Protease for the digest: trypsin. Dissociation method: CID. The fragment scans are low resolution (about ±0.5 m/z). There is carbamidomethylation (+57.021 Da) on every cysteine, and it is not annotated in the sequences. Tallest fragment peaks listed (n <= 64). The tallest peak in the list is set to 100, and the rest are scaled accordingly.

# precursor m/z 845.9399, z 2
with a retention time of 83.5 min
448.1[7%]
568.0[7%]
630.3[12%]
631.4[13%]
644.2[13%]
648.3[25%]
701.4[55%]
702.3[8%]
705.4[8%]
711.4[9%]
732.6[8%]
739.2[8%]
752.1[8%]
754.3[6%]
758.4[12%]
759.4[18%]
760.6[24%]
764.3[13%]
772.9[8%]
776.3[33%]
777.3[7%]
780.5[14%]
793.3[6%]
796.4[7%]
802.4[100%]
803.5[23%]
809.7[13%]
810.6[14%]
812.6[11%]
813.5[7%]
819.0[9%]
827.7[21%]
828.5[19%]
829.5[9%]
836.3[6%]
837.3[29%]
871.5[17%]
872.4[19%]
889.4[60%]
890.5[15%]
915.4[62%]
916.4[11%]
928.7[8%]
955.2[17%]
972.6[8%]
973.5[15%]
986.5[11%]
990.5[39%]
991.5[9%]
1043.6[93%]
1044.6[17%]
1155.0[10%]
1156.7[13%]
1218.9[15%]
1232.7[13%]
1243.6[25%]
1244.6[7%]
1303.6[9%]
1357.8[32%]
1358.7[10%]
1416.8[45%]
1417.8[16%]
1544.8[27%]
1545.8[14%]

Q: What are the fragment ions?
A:
| m/z | ion |
|---|---|
| 644.2 | y6+ |
| 701.4 | y7+ +G |
| 802.4 | y8+ +T |
| 915.4 | y9+ +L |
| 986.5 | y10+ +A |
| 1043.6 | y11+ +G |
| 1156.7 | y12+ +L |
| 1243.6 | y13+ +S |
| 1357.8 | y14+ +N |
| 448.1 | b4+ |
| 648.3 | b6+ +SL |
| 705.4 | b7+ +G |
| 776.3 | b8+ +A |
| 889.4 | b9+ +L |
| 990.5 | b10+ +T |
| 1232.7 | b13+ +GGQ |
| 1303.6 | b14+ +A |
| 1416.8 | b15+ +L |
| 1544.8 | b16+ +Q |
| 630.3 | b6-H2O+ |
| 631.4 | b6-NH3+ |
| 758.4 | b8-H2O+ |
| 759.4 | b8-NH3+ |
| 871.5 | b9-H2O+ |
| 872.4 | b9-NH3+ |
| 973.5 | b10-NH3+ |
| 702.3 | y7+ M+1 |
| 777.3 | b8+ M+1 |
| 803.5 | y8+ M+1 |
| 890.5 | b9+ M+1 |
| 916.4 | y9+ M+1 |
| 991.5 | b10+ M+1 |
| 1044.6 | y11+ M+1 |
| 1244.6 | y13+ M+1 |
| 1358.7 | y14+ M+1 |
| 1417.8 | b15+ M+1 |
| 1545.8 | b16+ M+1 |

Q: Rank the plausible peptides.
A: {"GYINSLGALTGGQALQQ": "secure, 99%"}

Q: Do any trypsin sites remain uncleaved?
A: Missed cleavages: none.

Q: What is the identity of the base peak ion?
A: Peak at m/z 802.4, assigned y8+: the last 8 residues (TGGQALQQ), charge 1+.